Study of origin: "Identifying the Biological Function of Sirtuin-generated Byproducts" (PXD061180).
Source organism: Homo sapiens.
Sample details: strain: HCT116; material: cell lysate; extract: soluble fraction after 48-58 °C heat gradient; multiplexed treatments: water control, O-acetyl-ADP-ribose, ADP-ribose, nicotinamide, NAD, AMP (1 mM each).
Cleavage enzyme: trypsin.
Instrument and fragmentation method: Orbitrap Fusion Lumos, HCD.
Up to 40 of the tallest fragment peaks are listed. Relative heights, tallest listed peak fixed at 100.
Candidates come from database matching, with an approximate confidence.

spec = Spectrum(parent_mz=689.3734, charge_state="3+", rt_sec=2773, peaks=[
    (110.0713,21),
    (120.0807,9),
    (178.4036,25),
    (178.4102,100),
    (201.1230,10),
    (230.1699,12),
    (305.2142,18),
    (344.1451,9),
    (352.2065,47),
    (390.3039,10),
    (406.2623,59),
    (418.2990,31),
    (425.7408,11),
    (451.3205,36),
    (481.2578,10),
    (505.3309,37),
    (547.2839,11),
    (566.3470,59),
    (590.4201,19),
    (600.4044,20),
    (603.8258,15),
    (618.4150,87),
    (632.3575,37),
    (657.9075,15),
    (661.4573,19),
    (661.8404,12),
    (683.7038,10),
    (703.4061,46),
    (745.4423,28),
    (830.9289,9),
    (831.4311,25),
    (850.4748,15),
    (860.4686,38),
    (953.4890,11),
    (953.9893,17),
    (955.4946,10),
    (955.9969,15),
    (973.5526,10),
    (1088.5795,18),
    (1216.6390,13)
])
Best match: (+304.21)-TPELN(+0.98)LDQFHDK(+304.21) [firm]
Calculated mass: 2065.0977 Da
Precursor mass error: +0.3 ppm
Protein match: Calnexin (CANX, P27824)
Protein positions: 171-182
Taxon: Homo sapiens
Observed mass: 2065.098 Da
Residues whose order the peaks leave open: P2-E3
Interpreted peaks:
ion	m/z
H immonium	110.0713
F immonium	120.0807
tag ion	305.2142
internal N(+0.98)LD	344.1451
y(3)++	352.2065
b(1)	406.2623
y(4)++	425.7408
y(1)	451.3205
y(5)-NH3++	481.2578
y(6)++	547.2839
y(2)	566.3470
y(7)++	603.8258
b(3)	632.3575
prec-NH3+++	683.7038
y(3)	703.4061
b(4)	745.4423
y(11)++	830.9289
y(4)	850.4748
b(5)	860.4686
b(6)	973.5526
b(7)	1088.5795
b(8)	1216.6390